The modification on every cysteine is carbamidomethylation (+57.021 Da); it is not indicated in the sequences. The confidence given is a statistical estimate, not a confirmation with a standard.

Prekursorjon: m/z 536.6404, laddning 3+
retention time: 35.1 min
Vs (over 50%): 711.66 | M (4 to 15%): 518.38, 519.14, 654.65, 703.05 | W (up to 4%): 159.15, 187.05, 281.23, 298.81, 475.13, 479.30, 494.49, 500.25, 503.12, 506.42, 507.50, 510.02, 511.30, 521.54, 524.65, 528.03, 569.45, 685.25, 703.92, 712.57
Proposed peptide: SVNGLTSGVEYLLKK
Match probability: 90%
Modified residues: none
Theoretical neutral mass: 1606.8930 Da
Error: +3.9 ppm
Explained intensity: 75%
Protein match: Dihydrolipoyl dehydrogenase (Q04933)
Residues: 100-114
Precursor neutral mass: 1606.899 Da
Order not shown by the fragments: S1-V2, G4-L5, S7-K15
Assigned peaks: a2 (159.15); b2 (187.05); y9 2+ (519.14); y10 2+ (569.45); y12 2+ (654.65); y13 2+ (711.66)

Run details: In terms of species, the sample is from Trypanosoma brucei. Sample conditions: material: cell lysate; treatment: affinity pull-down with TbUMSBP2 bait; extract: high-salt eluate, SDS-PAGE gel band, tryptic digest. Protease: trypsin. Instrument: LTQ Orbitrap; fragmentation: CID. Expect fragment mass errors of up to 0.5 m/z.